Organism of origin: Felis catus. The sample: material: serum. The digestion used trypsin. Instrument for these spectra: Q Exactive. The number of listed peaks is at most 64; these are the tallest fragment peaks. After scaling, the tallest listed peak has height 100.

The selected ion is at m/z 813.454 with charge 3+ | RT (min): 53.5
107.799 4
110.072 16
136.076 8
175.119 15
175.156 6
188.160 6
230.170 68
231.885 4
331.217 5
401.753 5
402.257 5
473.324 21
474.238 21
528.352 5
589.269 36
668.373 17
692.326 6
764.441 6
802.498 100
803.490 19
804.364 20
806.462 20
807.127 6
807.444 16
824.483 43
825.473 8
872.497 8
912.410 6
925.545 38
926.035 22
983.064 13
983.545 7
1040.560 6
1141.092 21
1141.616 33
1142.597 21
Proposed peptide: (+229.16)-EDN(+0.98)SVHWERPQK(+229.16)PK(+229.16)
Estimated confidence: moderate
Other contenders: none in contention
Fragment assignments: {"y2+": 473.324, "y5++": 528.352, "y11++": 925.545, "y12++": 983.064, "y13++": 1040.560, "b2+": 474.238, "b3+": 589.269, "b6+": 912.410, "b9++": 692.326, "a1+": 331.217, "p-H2O+++": 807.444, "H immonium": 110.072, "cleaved tag": 230.170}